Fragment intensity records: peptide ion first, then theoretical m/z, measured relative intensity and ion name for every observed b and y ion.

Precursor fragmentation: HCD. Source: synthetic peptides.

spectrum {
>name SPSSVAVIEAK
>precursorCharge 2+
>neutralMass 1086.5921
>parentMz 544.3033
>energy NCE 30
(147.113,10.0) "y1"; (185.092,67.0) "b2"; (218.150,33.0) "y2"; (272.124,16.0) "b3"; (347.193,16.0) "y3"; (359.156,11.0) "b4"; (365.229,4.0) "y7++"; (458.225,9.0) "b5"; (460.277,22.0) "y4"; (500.787,100.0) "y10++"
(529.262,10.0) "b6"; (559.345,30.0) "y5"; (628.330,9.0) "b7"; (630.382,92.0) "y6"; (729.451,35.0) "y7"; (816.483,49.0) "y8"; (870.457,3.0) "b9"; (903.515,92.0) "y9"; (1000.567,3.0) "y10"
}

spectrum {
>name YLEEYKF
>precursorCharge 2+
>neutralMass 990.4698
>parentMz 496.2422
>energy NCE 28
(166.086,11.0) "y1"; (277.155,36.0) "b2"; (294.181,29.0) "y2"; (406.197,4.0) "b3"; (414.711,3.0) "y6++"; (457.245,24.0) "y3"; (535.240,9.0) "b4"; (586.287,14.0) "y4"; (715.330,100.0) "y5"; (828.414,40.0) "y6"
}

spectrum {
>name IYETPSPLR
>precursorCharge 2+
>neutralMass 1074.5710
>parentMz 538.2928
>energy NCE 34
(175.119,34.0) "y1"; (277.155,33.0) "b2"; (285.174,8.0) "y5++"; (288.203,3.0) "y2"; (335.698,1.0) "y6++"; (385.256,16.0) "y3"; (406.197,5.0) "b3"; (472.288,11.0) "y4"; (569.341,100.0) "y5"; (670.388,59.0) "y6"
(799.431,94.0) "y7"; (901.467,2.0) "b8"; (962.494,42.0) "y8"
}

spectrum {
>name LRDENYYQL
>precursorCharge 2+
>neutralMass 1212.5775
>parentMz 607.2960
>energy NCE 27
(132.102,8.0) "y1"; (260.160,14.0) "y2"; (385.219,1.0) "b3"; (396.188,7.0) "b6++"; (423.224,2.0) "y3"; (477.719,5.0) "b7++"; (514.262,4.0) "b4"; (541.749,2.0) "b8++"; (628.305,23.0) "b5"; (791.368,100.0) "b6"
(954.432,74.0) "b7"; (1082.490,23.0) "b8"
}

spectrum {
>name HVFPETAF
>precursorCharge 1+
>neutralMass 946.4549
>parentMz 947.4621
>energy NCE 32
(237.135,99.0) "b2"; (338.171,18.0) "y3"; (384.203,95.0) "b3"; (564.266,100.0) "y5"; (711.346,82.0) "b6"; (782.383,17.0) "b7"
}

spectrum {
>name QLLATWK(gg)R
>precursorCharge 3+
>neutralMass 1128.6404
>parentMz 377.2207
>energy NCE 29
(175.119,63.0) "y1"; (242.150,19.0) "b2"; (302.172,20.0) "y3++"; (352.696,23.0) "y4++"; (355.234,13.0) "b3"; (417.257,94.0) "y2"; (426.271,6.0) "b4"; (603.336,100.0) "y3"; (704.384,70.0) "y4"; (775.421,53.0) "y5"
(888.505,3.0) "y6"
}

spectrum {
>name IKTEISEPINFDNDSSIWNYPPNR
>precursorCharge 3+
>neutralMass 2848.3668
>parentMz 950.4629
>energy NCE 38
(175.119,19.0) "y1"; (242.186,9.0) "b2"; (289.162,2.0) "y2"; (343.234,3.0) "b3"; (386.215,19.0) "y3"; (472.277,9.0) "b4"; (483.267,100.0) "y4"; (585.361,4.0) "b5"; (646.331,25.0) "y5"; (672.393,2.0) "b6"
(760.374,24.0) "y6"; (801.435,8.0) "b7"; (898.488,3.0) "b8"; (946.453,34.0) "y7"; (1011.572,4.0) "b9"; (1059.537,9.0) "y8"; (1125.615,2.0) "b10"; (1146.569,8.0) "y9"; (1233.601,8.0) "y10"; (1348.628,4.0) "y11"
(1462.671,2.0) "y12"; (1577.698,2.0) "y13"
}

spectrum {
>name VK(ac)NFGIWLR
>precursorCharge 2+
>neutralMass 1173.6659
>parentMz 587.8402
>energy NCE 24
(175.119,6.0) "y1"; (270.181,57.0) "b2"; (288.203,6.0) "y2"; (384.224,15.0) "b3"; (474.282,17.0) "y3"; (531.293,9.0) "b4"; (538.306,25.0) "y8++"; (587.366,7.0) "y4"; (644.388,27.0) "y5"; (701.398,4.0) "b6"
(791.456,20.0) "y6"; (887.477,1.0) "b7"; (905.499,100.0) "y7"; (1000.561,2.0) "b8"; (1075.605,5.0) "y8"
}